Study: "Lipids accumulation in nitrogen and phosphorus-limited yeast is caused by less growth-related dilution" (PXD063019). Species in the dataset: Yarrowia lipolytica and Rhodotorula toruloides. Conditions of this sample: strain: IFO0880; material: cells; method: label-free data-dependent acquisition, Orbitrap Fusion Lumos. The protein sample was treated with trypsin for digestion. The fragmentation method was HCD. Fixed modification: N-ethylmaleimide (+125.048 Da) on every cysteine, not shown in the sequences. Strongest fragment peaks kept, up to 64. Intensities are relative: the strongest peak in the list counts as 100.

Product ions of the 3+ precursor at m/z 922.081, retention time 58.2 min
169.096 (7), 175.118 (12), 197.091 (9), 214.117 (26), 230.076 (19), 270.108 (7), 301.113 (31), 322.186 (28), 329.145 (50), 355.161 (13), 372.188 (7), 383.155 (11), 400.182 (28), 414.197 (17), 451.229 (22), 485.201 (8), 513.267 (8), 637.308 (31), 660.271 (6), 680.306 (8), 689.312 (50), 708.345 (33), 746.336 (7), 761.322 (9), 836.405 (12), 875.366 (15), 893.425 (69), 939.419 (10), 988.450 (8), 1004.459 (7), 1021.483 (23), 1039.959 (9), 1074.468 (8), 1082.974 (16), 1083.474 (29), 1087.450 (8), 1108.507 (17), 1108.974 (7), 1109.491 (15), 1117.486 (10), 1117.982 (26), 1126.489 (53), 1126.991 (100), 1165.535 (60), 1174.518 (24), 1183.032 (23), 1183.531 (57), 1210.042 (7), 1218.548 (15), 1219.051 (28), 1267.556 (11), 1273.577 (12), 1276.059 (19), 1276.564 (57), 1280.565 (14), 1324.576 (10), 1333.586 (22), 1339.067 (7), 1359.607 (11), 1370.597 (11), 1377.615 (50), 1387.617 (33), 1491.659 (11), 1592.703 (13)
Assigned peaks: 175.118: y1; 197.091: b2-NH3; 214.117: b2; 230.076: int ND; 270.108: int PDG; 301.113: int NDA; 322.186: y2; 329.145: b3; 372.188: a4; 383.155: b4-NH3; 400.182: b4; 414.197: int NDAL; 451.229: y3; 485.201: int PDGSQ; 513.267: b5; 637.308: y4; 680.306: y12-H2O^2; 689.312: y12^2; 708.345: y5; 746.336: y13^2; 836.405: y6; 893.425: y7; 1004.459: y8-NH3; 1021.483: y8; 1074.468: y19-NH3^2; 1082.974: y19^2; 1083.474: y19^2 isotope; 1108.507: y9; 1117.486: y20-H2O^2; 1117.982: y20-NH3^2; 1126.489: y20^2; 1126.991: y20^2 isotope; 1165.535: y10; 1174.518: y21-NH3^2; 1183.032: y21^2; 1183.531: y21^2 isotope; 1210.042: y22-NH3^2; 1218.548: y22^2; 1219.051: y22^2 isotope; 1267.556: y23-NH3^2; 1273.577: b12; 1276.059: y23^2; 1280.565: y11; 1324.576: y24-NH3^2; 1359.607: y12-H2O; 1370.597: b13-NH3; 1377.615: y12; 1387.617: b13; 1491.659: y13; 1592.703: y14
Plausible peptides:
1. VNDALSSSNHFTNPDGSQGQAWEFR (0.99)
Modifications: none
Elemental formula: C118H170N36O42
Bonds covered: 19 of 24
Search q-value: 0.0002